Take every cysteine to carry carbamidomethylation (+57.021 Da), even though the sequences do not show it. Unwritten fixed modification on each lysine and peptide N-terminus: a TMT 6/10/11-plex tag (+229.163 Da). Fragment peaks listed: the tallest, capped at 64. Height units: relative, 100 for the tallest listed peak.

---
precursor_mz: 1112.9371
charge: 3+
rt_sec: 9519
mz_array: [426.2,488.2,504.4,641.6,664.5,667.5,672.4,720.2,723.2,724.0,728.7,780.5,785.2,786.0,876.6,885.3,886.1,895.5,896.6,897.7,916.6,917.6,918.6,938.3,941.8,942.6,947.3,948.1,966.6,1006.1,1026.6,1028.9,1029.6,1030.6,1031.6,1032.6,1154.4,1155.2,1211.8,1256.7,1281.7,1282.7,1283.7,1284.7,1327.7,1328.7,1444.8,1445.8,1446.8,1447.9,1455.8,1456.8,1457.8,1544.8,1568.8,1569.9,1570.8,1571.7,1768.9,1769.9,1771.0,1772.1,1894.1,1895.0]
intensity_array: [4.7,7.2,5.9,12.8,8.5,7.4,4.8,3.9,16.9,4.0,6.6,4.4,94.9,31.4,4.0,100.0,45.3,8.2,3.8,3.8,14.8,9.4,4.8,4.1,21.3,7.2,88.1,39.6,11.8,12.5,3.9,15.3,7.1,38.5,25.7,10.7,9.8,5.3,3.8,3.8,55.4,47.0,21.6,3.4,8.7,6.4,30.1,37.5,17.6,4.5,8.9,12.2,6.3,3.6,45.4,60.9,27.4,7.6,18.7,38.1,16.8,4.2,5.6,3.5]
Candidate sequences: {"TVLELMNPEAQLPQVYPFAADLYQK": "very strong"}
PTMs: only the fixed ones
Monoisotopic mass: 3335.7881 Da
Matched intensity: 60%
Cleavages seen: 15 of 24
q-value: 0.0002
Protein's organism: Homo sapiens
Fragment assignments: 504.4: y2, 641.6: y9²⁺, 664.5: b10²⁺, 667.5: y3, 672.4: b4, 723.2: y10²⁺, 780.5: y4, 785.2: b12²⁺, 885.3: y13²⁺, 895.5: y5, 896.6: y5 isotope, 897.7: b14²⁺, 916.6: b6, 917.6: b6 isotope, 941.8: y14²⁺, 947.3: b15²⁺, 966.6: y6, 1028.9: b16²⁺, 1030.6: b7, 1031.6: b7 isotope, 1154.4: y18²⁺, 1256.7: b9, 1281.7: y9, 1282.7: y9 isotope, 1327.7: b10, 1328.7: b10 isotope, 1444.8: y10, 1455.8: b11, 1568.8: b12, 1768.9: y13

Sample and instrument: Sample source (organism): Homo sapiens. Conditions of this sample: fraction: 2. The digest was prepared with trypsin. These are CID spectra acquired on Orbitrap Fusion Lumos. The fragment scans are low resolution (about ±0.5 m/z).